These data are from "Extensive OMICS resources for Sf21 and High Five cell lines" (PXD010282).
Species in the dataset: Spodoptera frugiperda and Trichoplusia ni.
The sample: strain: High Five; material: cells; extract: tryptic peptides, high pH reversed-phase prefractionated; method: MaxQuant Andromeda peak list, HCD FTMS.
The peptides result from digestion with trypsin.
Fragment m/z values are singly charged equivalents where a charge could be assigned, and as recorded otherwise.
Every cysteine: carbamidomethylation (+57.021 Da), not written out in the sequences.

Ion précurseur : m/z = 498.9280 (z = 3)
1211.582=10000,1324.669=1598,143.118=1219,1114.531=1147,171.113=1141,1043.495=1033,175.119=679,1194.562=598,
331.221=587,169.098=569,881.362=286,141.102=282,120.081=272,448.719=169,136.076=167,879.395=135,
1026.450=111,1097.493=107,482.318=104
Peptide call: AVIPAFSFESDRR, probability 99%
Modifications: none | Calculated mass: 1493.7627 Da | Backbone bonds with an ion: 7 of 12 | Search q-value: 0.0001 | Protein match: non-specific serine/threonine protein kinase (LOC113505113, A0A7E5WRM7) | Taxon: Trichoplusia ni | Observed mass: 1493.762 Da | Order not fixed by the main ion series: A1-V2, S7-D11
Identified fragments: 1211.582 (y10+) | 1324.669 (y11+) | 143.118 (a2+) | 1114.531 (y9+) | 171.113 (b2+) | 1043.495 (y8+) | 175.119 (y1+) | 1194.562 (y10-NH3+) | 331.221 (y2+) | 169.098 (internal-PA) | 141.102 (internal-PA-CO) | 120.081 (immonium F) | 448.719 (y7++) | 879.395 (y7-NH3+)